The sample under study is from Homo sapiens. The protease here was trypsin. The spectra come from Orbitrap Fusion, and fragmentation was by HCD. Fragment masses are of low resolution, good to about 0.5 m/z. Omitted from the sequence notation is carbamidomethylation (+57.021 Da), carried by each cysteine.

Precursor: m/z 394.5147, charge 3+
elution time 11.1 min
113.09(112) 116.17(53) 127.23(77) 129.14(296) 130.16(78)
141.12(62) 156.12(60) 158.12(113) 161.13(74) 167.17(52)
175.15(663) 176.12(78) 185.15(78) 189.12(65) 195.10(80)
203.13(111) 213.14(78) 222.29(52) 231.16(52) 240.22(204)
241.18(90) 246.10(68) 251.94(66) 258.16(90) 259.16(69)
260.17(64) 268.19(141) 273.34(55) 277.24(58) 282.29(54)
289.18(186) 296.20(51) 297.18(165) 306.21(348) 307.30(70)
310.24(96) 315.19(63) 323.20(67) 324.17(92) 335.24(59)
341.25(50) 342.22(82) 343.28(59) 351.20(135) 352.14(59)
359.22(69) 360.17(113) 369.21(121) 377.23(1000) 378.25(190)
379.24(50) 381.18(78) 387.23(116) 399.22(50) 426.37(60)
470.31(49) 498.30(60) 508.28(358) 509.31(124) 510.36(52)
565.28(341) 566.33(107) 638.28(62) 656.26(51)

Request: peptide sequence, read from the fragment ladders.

The precursor, m/z 394.5147 with charge state 3+, has neutral mass 1180.522 Da.

We read the y series from the C-terminus, starting from water plus a proton (19.018):
y1 175.15: +156.13 = R
y2 306.21: +131.06 = M
y3 377.23: +71.02 = A
y4 508.28: +131.05 = M
y5 565.28: +57.00 = G
Delta mass, final y ion to intact peptide (MH+): 616.25 = residues left unassigned

b ions: N-terminus first, starting mass one proton (1.007):
b2 258.16: +257.15 = perhaps A + W, or C(+57.02) + P, or E + K/Q, or R + T (order unknown)
b3 387.23: +129.07 = E

Across the two ladders, b 387.23 to the complement of y 565.28: 230.03 = perhaps D + D, or E + T, or M + V (order unknown)

That gives <gap 257.15>E<gap 230.03>GMAMR; these steps do not settle the rest.

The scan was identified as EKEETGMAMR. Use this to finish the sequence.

The gap of 257.15 is EK, calculated 257.138.
The gap of 230.03 is ET, calculated 230.090.
Peptide mass: 1180.522 Da (calculated).

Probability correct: 99%
Peak annotations:
m/z 377.23: y3
m/z 175.15: y1
m/z 508.28: y4
m/z 306.21: y2
m/z 565.28: y5
m/z 240.22: b2-H2O
m/z 378.25: y3 iso1
m/z 289.18: y2-NH3
m/z 509.31: y4 iso1
m/z 369.21: b3-H2O
m/z 387.23: b3
m/z 158.12: y1-NH3
m/z 360.17: y3-NH3
m/z 566.33: y5 iso1
m/z 258.16: b2